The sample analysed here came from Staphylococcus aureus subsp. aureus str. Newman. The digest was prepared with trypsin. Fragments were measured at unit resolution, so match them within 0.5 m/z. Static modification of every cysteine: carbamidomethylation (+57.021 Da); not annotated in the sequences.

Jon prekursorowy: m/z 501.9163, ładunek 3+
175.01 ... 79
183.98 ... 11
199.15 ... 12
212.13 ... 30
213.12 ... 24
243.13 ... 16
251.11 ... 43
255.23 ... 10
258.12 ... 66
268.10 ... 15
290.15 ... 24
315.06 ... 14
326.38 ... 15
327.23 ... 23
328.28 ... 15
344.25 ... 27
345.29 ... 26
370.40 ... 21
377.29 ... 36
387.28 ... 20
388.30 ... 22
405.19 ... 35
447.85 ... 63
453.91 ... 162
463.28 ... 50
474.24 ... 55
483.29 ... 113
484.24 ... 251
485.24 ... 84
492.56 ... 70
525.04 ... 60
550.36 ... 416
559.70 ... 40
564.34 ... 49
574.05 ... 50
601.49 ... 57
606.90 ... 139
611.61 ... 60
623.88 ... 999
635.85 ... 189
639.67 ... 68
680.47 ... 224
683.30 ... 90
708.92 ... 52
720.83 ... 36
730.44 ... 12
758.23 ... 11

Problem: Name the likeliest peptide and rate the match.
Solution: SGLFSSFQDFGRR, high, 99%

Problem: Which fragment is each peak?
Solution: y10(2+) (623.88), y9(2+) (550.36), y11(2+) (680.47), y11(3+) (453.91), y1 (175.01), b3 (258.12), b5-H2O (474.24), y12(2+) (708.92), y7(2+) (463.28), b4 (405.19), b6(2+) (290.15), y3 (388.30)

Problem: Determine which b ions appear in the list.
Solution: b3, b4 and b6.

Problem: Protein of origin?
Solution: Allophanate hydrolase subunit 2 (NWMN_0686, A0A0H3KF20), residues 8 to 20.

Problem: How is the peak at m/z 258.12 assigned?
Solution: Assignment for m/z 258.12: b3, i.e. the first 3 residues (SGL), charge 1+.

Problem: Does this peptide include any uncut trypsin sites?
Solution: 1: after R12.